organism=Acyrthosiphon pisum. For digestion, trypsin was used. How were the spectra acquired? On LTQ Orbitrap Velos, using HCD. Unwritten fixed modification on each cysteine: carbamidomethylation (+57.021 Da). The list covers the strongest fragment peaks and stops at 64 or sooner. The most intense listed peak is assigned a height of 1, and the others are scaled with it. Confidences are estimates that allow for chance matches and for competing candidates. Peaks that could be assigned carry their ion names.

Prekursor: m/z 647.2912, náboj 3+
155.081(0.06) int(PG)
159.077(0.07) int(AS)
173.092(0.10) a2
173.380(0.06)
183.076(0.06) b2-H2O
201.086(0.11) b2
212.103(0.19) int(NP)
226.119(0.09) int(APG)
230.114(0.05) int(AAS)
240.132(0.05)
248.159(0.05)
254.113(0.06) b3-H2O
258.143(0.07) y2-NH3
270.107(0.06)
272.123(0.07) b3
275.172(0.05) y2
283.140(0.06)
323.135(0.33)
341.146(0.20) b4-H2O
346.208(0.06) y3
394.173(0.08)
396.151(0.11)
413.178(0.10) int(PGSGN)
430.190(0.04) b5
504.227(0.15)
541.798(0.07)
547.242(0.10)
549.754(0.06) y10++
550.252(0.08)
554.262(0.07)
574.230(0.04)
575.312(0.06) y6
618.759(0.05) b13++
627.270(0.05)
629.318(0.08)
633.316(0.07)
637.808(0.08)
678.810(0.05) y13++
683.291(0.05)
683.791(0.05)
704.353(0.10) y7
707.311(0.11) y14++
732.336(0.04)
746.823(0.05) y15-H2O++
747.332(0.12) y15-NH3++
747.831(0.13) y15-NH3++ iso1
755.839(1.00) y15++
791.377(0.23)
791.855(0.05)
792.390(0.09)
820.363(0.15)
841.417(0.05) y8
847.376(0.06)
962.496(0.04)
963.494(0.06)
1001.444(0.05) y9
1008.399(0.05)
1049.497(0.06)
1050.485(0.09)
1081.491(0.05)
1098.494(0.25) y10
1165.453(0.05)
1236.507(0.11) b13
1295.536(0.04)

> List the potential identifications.
EAASAPGSGNPCHEASAAQK (confidence 99%)

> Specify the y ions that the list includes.
y2, y3, y6, y7, y8, y9, y10, y13, y14 and y15.

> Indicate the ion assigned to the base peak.
Ion: y15++. m/z: 755.839. Corresponds to the last 15 residues (PGSGNPCHEASAAQK), charge 2+.

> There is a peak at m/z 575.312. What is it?
m/z 575.312 corresponds to y6, i.e. the last 6 residues (ASAAQK), charge 1+.

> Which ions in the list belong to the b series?
b2, b3, b5 and b13.